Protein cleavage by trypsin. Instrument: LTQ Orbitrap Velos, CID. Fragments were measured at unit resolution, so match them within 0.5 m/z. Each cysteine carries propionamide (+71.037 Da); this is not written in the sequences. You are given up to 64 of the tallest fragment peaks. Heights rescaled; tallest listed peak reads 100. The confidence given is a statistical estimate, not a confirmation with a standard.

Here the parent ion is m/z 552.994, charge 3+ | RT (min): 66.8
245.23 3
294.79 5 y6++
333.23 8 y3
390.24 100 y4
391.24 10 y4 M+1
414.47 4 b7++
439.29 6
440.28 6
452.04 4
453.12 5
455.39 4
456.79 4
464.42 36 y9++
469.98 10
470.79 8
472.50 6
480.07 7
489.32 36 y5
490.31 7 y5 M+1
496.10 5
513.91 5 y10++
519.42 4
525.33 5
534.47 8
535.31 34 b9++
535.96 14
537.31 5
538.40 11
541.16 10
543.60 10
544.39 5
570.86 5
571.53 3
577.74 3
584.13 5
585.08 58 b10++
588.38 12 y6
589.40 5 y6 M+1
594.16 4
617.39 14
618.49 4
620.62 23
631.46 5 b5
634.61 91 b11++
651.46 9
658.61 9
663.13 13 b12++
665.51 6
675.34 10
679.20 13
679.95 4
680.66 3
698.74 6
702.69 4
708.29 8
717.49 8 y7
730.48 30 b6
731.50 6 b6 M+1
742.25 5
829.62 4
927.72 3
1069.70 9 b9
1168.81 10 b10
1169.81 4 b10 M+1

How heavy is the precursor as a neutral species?
Neutral mass = 3 × (m/z − 1.00728) = 1655.960 Da.

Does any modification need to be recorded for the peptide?
The answer is no.

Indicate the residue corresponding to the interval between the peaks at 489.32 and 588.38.
The match is valine (V): gap 99.06, residue mass 99.07.

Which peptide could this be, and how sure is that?
LKLEFVPLEVVGASR
Estimated probability: 0.99